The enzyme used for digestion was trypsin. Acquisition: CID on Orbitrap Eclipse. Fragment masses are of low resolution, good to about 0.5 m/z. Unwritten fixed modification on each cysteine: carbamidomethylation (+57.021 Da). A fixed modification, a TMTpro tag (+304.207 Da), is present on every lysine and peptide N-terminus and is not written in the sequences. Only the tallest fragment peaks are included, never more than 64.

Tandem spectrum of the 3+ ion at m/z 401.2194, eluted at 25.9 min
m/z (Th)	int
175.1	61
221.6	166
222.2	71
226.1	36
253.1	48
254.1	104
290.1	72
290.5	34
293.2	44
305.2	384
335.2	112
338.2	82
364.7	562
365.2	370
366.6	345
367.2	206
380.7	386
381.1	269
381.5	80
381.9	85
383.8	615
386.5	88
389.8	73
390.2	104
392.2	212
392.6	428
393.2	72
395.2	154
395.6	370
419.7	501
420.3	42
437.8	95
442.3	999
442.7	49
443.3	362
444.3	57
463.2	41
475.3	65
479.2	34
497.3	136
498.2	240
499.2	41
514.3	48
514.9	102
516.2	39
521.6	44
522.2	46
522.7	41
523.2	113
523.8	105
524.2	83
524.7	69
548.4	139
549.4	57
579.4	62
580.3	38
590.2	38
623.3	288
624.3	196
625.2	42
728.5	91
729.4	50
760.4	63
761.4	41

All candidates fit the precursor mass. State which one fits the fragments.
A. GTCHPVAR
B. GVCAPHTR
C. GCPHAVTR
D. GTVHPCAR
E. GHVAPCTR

A - GTCHPVAR. How many b and y ions does each candidate match? 12 for A, 3 for B, 4 for C, 5 for D and 6 for E.

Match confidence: highly likely, 95%
Identified fragments: y1 at 175.1, y4^2 at 221.6, b4^2 at 380.7, precursor-H2O^3 at 395.6, y4 at 442.3, b2 at 463.2, b7^2 at 514.3, y5 at 579.4, b3 at 623.3, b4 at 760.4